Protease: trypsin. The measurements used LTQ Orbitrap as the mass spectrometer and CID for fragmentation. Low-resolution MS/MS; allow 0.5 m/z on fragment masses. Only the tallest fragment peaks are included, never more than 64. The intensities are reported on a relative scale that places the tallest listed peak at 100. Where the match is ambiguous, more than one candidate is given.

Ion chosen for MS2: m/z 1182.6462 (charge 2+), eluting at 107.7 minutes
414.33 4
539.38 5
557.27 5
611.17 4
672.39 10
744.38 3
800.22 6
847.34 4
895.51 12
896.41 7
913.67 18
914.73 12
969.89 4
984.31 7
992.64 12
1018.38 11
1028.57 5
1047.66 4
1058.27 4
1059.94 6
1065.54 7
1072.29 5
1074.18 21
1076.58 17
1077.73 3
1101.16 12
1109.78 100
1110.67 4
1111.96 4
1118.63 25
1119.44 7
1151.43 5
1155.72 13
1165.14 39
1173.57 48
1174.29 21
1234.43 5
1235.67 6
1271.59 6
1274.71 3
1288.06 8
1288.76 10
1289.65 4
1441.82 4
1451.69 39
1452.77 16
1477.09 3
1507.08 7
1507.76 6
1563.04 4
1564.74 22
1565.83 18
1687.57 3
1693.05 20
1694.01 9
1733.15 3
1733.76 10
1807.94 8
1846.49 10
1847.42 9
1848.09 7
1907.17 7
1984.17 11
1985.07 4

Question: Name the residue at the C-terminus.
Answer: The residue is lysine (K).

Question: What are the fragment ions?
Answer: b5-H2O 539.38, b5 557.27, b6 672.39, y6 744.38, b8-H2O 895.51, b8 913.67, b8 13C 914.73, b17^2 992.64, y17^2 1018.38, b9 1076.58, b9 13C 1077.73, b19^2 1109.78, y10-H2O 1155.72, y11-NH3 1271.59, b11-H2O 1274.71, y11 1288.76, y11 13C 1289.65, y12 1451.69, y12 13C 1452.77, y13 1564.74, y13 13C 1565.83, y14 1693.05, y14 13C 1694.01, b15 1733.76, y15 1807.94, y16 1907.17, b17 1984.17, b17 13C 1985.07

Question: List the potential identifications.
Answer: VTEKVDKIYDTTLNIIHYAK - 0.99

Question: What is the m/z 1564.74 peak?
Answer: The peak at m/z 1564.74 is assigned to y13, which represents the last 13 residues (IYDTTLNIIHYAK), charge 1+.

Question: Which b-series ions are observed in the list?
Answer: b5, b6, b8, b9, b15, b17 and b19.

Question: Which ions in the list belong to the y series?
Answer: y6, y11, y12, y13, y14, y15, y16 and y17.

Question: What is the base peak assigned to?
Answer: m/z: 1109.78 | Ion: b19^2 | Description: the first 19 residues (VTEKVDKIYDTTLNIIHYA), charge 2+